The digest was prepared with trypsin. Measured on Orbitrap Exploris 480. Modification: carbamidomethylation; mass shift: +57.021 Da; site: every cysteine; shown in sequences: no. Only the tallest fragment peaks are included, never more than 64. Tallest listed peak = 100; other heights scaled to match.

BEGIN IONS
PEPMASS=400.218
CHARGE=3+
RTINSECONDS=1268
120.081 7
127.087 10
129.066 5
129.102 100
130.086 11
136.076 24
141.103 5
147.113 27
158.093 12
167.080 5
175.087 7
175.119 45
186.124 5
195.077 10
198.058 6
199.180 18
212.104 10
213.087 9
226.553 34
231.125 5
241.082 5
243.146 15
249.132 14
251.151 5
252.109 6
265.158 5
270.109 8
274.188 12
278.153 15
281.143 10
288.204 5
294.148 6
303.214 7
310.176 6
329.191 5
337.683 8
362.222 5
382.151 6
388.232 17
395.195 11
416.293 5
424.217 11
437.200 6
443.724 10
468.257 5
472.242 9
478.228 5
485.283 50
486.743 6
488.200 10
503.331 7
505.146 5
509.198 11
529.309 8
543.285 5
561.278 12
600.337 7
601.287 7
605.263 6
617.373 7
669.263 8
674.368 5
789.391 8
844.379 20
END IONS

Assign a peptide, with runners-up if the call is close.
LLKDEDPNVR
Estimated confidence: firm

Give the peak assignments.
485.28 y4, 175.12 y1, 844.38 y7, 199.18 a2, 388.23 y3, 243.15 y4(2+), 158.09 y1-17, 274.19 y2, 488.20 KDED internal, 486.74 y8(2+), 543.29 y9(2+), 478.23 y8-17(2+), 468.26 y4-17
Likely interfering peptide: QEGPDLHNYK, 3+, precursor 400.86. Ions: 147.11 y1, 310.18 y2, 424.22 y3, 561.28 y4, 674.37 y5, 789.39 y6